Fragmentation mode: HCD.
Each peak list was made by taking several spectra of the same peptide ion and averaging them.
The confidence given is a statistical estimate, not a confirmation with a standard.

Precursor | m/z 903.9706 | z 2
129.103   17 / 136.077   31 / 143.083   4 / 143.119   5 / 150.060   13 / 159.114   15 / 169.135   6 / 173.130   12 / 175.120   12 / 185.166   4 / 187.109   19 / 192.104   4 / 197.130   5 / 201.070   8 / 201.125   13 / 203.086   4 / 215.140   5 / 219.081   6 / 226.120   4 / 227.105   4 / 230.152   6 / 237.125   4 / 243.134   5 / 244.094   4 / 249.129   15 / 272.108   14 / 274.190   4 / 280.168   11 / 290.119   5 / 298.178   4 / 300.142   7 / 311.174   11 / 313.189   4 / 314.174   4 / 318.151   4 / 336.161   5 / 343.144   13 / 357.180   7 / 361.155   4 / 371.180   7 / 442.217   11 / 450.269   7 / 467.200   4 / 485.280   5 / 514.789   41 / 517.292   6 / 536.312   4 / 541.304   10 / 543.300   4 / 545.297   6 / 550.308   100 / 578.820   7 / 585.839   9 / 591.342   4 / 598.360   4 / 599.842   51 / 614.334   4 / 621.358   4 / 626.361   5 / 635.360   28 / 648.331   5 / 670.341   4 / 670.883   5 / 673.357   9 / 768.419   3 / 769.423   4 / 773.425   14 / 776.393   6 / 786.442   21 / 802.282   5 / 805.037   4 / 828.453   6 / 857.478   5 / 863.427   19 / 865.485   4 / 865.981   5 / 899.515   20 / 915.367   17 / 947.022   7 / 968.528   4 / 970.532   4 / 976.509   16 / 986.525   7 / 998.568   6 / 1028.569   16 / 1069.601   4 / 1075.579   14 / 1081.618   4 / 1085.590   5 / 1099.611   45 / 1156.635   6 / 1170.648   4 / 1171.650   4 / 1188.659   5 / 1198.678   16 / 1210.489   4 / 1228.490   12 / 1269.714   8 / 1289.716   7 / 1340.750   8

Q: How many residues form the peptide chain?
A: Peptide length = 17 residues.

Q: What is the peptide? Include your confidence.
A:
  SITKDQIIEAVAAMSVM, confident, 99%

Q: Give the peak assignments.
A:
m/z 143.083: internal AA
m/z 150.060: y1
m/z 159.114: internal SV-CO
m/z 173.130: a2
m/z 187.109: internal SV
m/z 197.130: internal IT-H2O
m/z 201.070: internal MS-H2O
m/z 201.125: b2
m/z 203.086: internal AM
m/z 215.140: internal IT
m/z 219.081: internal MS
m/z 230.152: internal TK
m/z 243.134: internal IE
m/z 244.094: internal DQ
m/z 249.129: y2
m/z 272.108: internal AMS-H2O
m/z 290.119: internal AMS
m/z 313.189: internal AVAA
m/z 314.174: internal IEA
m/z 318.151: y3-H2O
m/z 336.161: y3
m/z 357.180: internal DQI
m/z 361.155: internal AAMS
m/z 450.269: b8++
m/z 467.200: y4
m/z 485.280: internal KDQI
m/z 514.789: b9++
m/z 541.304: b10-H2O++
m/z 545.297: b5
m/z 550.308: b10++
m/z 599.842: b11++
m/z 626.361: b12-H2O++
m/z 635.360: b12++
m/z 670.883: b13++
m/z 673.357: b6
m/z 786.442: b7
m/z 1028.569: b9
m/z 1099.611: b10
m/z 1198.678: b11
m/z 1269.714: b12
m/z 1340.750: b13

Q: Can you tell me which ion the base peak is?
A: The identity of the m/z 550.308 peak is b10++: the first 10 residues (SITKDQIIEA), charge 2+.

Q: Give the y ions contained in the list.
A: y1, y2, y3 and y4.

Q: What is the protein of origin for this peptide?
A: Large ribosomal subunit protein bL12 (rplL, P0A7K2), residues 2 to 18.

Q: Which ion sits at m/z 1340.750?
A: The ion b13 gives the peak at m/z 1340.750; it corresponds to the first 13 residues (SITKDQIIEAVAA), charge 1+.